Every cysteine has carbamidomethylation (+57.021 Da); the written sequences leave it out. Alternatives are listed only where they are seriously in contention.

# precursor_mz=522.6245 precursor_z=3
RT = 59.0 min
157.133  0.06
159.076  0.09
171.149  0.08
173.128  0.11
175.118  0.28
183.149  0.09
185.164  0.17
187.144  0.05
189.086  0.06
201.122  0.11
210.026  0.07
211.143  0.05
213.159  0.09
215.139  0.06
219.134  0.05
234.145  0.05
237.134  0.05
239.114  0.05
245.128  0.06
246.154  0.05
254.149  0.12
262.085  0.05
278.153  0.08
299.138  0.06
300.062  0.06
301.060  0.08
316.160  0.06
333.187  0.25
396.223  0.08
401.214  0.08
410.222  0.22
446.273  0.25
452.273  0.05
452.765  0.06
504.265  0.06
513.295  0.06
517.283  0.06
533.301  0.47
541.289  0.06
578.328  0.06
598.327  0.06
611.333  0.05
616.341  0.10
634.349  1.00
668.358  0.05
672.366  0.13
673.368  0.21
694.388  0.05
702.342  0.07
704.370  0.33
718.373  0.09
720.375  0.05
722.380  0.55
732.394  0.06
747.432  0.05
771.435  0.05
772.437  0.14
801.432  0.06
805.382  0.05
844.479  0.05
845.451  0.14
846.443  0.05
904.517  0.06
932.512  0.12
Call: LVVHEGSPITSISAR (99%)
Formula: C68H116N20O22
Precursor error: -3.6 ppm
Backbone bonds with an ion: 10 of 14
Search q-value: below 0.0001
Measured neutral mass: 1564.852 Da
Fragment assignments: 159.076 -> internal SA; 173.128 -> internal SI-CO; 175.118 -> y1; 183.149 -> internal PI-CO; 185.164 -> a2; 187.144 -> internal IT-CO; 189.086 -> internal TS; 201.122 -> internal SI; 211.143 -> internal PI; 213.159 -> b2; 215.139 -> internal IT; 237.134 -> internal VH; 246.154 -> y2; 316.160 -> y3-NH3; 333.187 -> y3; 401.214 -> b8-H2O^2; 410.222 -> b8^2; 446.273 -> y4; 517.283 -> b10^2; 533.301 -> y5; 578.328 -> b5; 616.341 -> y6-H2O; 634.349 -> y6; 668.358 -> y13-H2O^2; 694.388 -> a7; 704.370 -> b7-H2O; 718.373 -> y14-NH3^2; 722.380 -> b7; 747.432 -> y7; 844.479 -> y8; 904.517 -> a9; 932.512 -> b9

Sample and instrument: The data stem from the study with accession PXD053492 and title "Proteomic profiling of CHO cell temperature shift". The sample analysed here came from Cricetulus griseus. Recorded for this sample: strain: CHO-K1 (monoclonal antibody producing); material: cells; medium: SFM-II; treatment: temperature shift to 31 °C. The enzyme used for digestion was trypsin. The instrument in this experiment was Orbitrap Eclipse; ions were fragmented by HCD.